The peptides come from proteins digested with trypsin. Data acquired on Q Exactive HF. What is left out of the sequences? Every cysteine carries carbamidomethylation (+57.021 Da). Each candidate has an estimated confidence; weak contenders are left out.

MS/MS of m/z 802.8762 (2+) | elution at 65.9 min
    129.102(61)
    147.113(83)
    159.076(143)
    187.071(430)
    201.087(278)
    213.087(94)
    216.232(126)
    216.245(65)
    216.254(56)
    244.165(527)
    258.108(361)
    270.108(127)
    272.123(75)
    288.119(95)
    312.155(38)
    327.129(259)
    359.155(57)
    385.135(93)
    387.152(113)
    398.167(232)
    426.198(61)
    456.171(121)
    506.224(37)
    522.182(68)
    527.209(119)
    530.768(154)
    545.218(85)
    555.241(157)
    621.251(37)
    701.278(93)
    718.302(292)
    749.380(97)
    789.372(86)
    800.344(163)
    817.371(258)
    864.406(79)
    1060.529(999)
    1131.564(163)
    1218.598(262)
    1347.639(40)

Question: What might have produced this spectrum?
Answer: DAAESAPVDNEYVPK
Confidence: 99%
Competing matches: none

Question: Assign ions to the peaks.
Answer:
y1-H2O	129.102
y1	147.113
a2	159.076
b2	187.071
internal AE	201.087
y2	244.165
b3	258.108
internal AES-H2O	270.108
internal AAE	272.123
internal AES	288.119
internal PVD	312.155
a4	359.155
b4	387.152
internal PVDN	426.198
b5-H2O	456.171
internal NEYV	506.224
internal DNEY	522.182
b6-H2O	527.209
y9++	530.768
b6	545.218
internal PVDNE	555.241
internal PVDNEY	718.302
y6	749.380
y7	864.406
y9	1060.529
y10	1131.564
y11	1218.598
y12	1347.639

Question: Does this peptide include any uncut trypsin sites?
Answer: Missed cleavages: none.

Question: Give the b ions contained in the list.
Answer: b2, b3, b4 and b6.